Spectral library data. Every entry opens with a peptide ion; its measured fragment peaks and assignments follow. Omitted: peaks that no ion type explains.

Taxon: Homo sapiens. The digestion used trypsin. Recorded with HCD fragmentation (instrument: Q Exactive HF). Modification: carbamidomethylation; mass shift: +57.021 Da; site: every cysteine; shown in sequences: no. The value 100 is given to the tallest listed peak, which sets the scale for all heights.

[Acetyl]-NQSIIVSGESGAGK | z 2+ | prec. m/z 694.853
101.071,16 [immonium Q]  102.055,18 [immonium E]  129.066,14 [a1]  129.102,69 [y1-H2O]  130.086,34 [y1-NH3]
147.112,33 [y1]  157.061,15 [b1]  173.128,18 [internal SI-CO]  201.122,17 [internal SI]  204.134,20 [y2]
267.108,47 [b2-H2O]  268.092,24 [b2-NH3]  285.118,39 [b2]  332.191,30 [y4]  354.140,73 [b3-H2O]
355.122,20 [b3-NH3]  372.150,47 [b3]  419.221,29 [y5]  467.222,43 [b4-H2O]  605.290,26 [y7]
692.322,95 [y8]  791.388,74 [y9]  904.475,100 [y10]  1017.551,38 [y11]  1104.585,37 [y12]
Conf.: 85%